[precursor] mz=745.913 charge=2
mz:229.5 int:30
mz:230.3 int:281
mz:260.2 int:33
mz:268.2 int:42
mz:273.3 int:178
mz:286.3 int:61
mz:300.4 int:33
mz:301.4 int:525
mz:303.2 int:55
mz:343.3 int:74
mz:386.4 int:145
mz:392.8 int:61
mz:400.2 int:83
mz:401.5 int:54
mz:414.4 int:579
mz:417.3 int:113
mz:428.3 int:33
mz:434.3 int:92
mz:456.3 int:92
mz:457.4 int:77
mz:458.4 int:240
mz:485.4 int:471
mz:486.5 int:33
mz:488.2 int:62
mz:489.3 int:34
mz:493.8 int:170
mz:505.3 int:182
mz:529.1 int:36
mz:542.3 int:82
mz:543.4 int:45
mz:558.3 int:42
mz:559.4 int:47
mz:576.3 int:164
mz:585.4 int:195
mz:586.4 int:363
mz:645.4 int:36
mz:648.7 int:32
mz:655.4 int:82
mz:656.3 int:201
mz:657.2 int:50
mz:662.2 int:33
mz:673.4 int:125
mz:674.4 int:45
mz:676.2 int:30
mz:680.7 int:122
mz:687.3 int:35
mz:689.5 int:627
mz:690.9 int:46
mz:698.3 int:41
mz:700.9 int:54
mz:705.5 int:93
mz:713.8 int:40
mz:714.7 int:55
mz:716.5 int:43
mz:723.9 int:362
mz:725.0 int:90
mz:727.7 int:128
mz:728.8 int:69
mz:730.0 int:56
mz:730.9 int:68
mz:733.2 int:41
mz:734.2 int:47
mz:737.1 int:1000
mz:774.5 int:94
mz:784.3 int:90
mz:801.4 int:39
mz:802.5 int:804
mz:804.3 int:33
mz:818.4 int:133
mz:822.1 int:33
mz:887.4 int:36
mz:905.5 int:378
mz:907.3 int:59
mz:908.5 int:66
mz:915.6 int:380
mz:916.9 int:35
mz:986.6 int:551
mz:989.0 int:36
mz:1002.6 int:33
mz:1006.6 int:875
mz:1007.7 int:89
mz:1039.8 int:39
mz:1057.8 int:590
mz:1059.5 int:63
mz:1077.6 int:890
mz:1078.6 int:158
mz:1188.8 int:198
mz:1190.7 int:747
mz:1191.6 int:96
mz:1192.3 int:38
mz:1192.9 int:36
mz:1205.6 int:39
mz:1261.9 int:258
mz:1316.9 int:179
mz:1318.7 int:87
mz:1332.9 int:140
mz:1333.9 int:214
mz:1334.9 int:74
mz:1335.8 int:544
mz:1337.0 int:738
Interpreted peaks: 303.2 = y2, 434.3 = y3, 505.3 = y4, 576.3 = y5, 689.5 = y6, 818.4 = y7, 905.5 = y8, 1006.6 = y9, 1077.6 = y10, 1190.7 = y11, 301.4 = b1, 414.4 = b2, 485.4 = b3, 586.4 = b4, 673.4 = b5, 802.5 = b6, 915.6 = b7, 986.6 = b8, 1057.8 = b9, 1188.8 = b10, 1316.9 = b11, 286.3 = y2-NH3, 417.3 = y3-NH3, 488.2 = y4-NH3, 559.4 = y5-NH3, 801.4 = y7-NH3, 1059.5 = y10-H2O, 655.4 = b5-H2O, 1039.8 = b9-H2O, 273.3 = a1, 386.4 = a2, 737.1 = p-H2O++, 486.5 = b3 13C, 674.4 = b5 13C, 1007.7 = y9 13C, 1078.6 = y10 13C, 1191.6 = y11 13C
Top hit: [+229.1629]-ALATSELAAMQR - confident, 99%
Modified residues: a TMT 6/10/11-plex tag on the N-terminus; Source protein: RNA helicase (PAPYR_9742, A0ABQ8U7N6); Residues: 277-288; Organism: Paratrimastix pyriformis; Precursor neutral mass: 1489.811 Da

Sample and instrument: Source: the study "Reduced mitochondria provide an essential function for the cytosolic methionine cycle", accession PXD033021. This sample is of Paratrimastix pyriformis origin. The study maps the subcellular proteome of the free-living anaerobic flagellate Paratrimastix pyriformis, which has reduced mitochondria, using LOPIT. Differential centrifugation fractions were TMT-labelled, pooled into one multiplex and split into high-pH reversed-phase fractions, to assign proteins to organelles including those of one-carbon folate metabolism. Conditions of this sample: material: cells; tmt channels: differential centrifugation subcellular fractions (LOPIT). Digested with trypsin. Fragmentation was carried out by CID, with Orbitrap Fusion as the instrument. Expect fragment mass errors of up to 0.5 m/z.